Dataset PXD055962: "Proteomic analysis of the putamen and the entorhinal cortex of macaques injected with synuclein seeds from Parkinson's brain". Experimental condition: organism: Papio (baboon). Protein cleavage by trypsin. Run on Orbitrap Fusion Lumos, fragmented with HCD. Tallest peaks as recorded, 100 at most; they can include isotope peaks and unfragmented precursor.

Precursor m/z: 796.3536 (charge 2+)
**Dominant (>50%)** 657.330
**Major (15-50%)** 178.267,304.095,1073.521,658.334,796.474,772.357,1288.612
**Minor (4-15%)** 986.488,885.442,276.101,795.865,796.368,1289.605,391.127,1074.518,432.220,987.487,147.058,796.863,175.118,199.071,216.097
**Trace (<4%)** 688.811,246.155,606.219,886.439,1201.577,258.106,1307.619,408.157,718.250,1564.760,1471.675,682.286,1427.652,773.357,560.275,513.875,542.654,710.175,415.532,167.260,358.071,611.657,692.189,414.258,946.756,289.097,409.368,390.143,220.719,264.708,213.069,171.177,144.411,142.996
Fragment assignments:
| m/z | ion |
|---|---|
| 175.118 | y1 +R |
| 246.155 | y2 +A |
| 432.220 | y4 +GE |
| 560.275 | y6 +GA |
| 657.330 | y7 +P |
| 772.357 | y8 +D |
| 885.442 | y9 +L |
| 986.488 | y10 +T |
| 1073.521 | y11 +S |
| 1201.577 | y12 +Q |
| 1288.612 | y13 +S |
| 304.095 | b2 +C(+57.02)E(+14.02) |
| 391.127 | b3 +S |
| 606.219 | b5 +QS |
| 276.101 | a2 |
| 216.097 | int(SQ) |
| 258.106 | int(AGE) |
| 658.334 | y7 isotope |
| 773.357 | y8 isotope |
| 886.439 | y9 isotope |
| 987.487 | y10 isotope |
| 1074.518 | y11 isotope |
| 1289.605 | y13 isotope |
Hits:
- C(+57.02)E(+14.02)SQSTLDPGAGEAR (confidence 90%)
PTMs: carbamidomethylation on C1 and methylation on E2; Calculated mass: 1590.6944 Da; Bonds covered: 11 of 14; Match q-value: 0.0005; Protein match: Neuronal pentraxin 1 (NPTX1, A0A8I5R531); Observed mass: 1590.693 Da